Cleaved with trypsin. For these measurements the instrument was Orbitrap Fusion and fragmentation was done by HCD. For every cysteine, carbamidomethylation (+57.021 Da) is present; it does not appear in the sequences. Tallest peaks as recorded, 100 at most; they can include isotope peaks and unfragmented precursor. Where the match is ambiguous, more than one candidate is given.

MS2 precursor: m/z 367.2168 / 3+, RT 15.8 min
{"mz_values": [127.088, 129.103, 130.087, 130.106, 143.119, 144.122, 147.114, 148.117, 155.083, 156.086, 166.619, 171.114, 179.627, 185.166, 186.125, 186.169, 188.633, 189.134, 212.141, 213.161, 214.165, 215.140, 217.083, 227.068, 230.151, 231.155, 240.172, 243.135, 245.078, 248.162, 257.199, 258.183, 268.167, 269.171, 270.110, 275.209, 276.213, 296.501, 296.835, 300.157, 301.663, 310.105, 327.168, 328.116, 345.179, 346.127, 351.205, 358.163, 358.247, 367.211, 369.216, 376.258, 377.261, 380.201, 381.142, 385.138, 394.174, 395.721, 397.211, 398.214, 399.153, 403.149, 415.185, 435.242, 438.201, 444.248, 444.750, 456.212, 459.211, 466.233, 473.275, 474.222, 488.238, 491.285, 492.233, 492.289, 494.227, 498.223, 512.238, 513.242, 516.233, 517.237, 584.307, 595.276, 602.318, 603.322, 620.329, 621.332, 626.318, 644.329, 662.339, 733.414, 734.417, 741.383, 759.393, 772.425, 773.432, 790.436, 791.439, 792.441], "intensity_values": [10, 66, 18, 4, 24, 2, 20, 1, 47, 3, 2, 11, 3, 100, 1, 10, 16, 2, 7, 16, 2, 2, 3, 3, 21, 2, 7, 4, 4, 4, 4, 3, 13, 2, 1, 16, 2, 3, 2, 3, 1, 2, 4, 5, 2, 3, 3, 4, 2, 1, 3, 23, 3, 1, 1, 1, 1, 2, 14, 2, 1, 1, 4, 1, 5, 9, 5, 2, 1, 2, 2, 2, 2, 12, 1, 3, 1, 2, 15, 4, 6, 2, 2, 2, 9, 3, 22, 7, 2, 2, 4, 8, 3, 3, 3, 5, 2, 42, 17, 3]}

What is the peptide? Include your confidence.
1) LVPGIEDTKK: very high

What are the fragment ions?
127.088  internal PG-28
129.103  y1-18
130.087  y1-17
130.106  y1-18+i
143.119  internal GI-28
144.122  internal GI-28+i
147.114  y1
148.117  y1+i
155.083  internal PG
156.086  internal PG+i
171.114  internal GI
179.627  y3-18^2
185.166  a2
186.169  a2+i
188.633  y3^2
189.134  y3^2+i
212.141  internal TK-18
213.161  b2
214.165  b2+i
215.140  internal IE-28
217.083  internal DT
227.068  internal ED-18
230.151  internal TK
231.155  internal TK+i
243.135  internal IE
245.078  internal ED
257.199  y2-18
258.183  y2-17
268.167  internal PGI
269.171  internal PGI+i
275.209  y2
276.213  y2+i
296.501  y8^3
296.835  y8^3+i
300.157  internal GIE
301.663  y5-18^2
327.168  internal DTK-18
328.116  internal EDT-18
345.179  internal DTK
346.127  internal EDT
358.163  internal IED
358.247  y3-18
376.258  y3
377.261  y3+i
395.721  y7^2
397.211  internal PGIE
398.214  internal PGIE+i
415.185  internal GIED
435.242  y8-18^2
444.248  y8^2
444.750  y8^2+i
459.211  internal IEDT
473.275  y4-18
474.222  internal EDTK
491.285  y4
492.289  y4+i
512.238  internal PGIED
513.242  internal PGIED+i
602.318  y5-18
603.322  y5-18+i
620.329  y5
621.332  y5+i
733.414  y6
734.417  y6+i
772.425  y7-18
773.432  y7-18+i
790.436  y7
791.439  y7+i
792.441  y7+2i